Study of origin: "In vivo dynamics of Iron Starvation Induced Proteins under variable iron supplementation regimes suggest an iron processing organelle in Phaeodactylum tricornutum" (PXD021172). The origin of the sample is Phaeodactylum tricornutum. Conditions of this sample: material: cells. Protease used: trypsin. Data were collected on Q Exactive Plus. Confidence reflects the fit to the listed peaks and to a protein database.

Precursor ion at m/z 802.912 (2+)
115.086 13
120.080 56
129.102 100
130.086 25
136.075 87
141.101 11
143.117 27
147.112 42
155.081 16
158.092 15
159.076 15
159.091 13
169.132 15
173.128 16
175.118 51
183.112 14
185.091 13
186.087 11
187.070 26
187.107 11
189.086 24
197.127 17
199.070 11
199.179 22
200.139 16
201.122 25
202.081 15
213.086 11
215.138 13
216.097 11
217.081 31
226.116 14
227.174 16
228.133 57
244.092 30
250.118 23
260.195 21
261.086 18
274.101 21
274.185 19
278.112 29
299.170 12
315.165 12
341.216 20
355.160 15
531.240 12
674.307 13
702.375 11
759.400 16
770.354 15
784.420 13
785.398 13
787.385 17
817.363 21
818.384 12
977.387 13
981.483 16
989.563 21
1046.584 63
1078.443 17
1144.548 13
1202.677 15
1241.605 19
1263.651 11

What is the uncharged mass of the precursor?
1603.809 Da, calculated as (m/z − 1.00728) × 2.

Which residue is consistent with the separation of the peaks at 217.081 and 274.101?
The interval measures 57.020 and matches glycine (G), residue mass 57.021.

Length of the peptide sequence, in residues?
It has 15 residues.

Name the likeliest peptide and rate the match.
* SEGEGVGPQEYVLIK | confident, 99%

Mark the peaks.
129.102 y1-H2O, 130.086 y1-NH3, 136.075 immonium Y, 147.112 y1, 189.086 a2, 199.070 b2-H2O, 217.081 b2, 244.092 int(GEG), 260.195 y2, 274.101 b3, 355.160 int(PQE), 989.563 y8, 1046.584 y9, 1202.677 y11

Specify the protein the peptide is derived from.
leucine--tRNA ligase (PTTT1_LOCUS47273, A0A8J9XBW5), residues 162 to 176.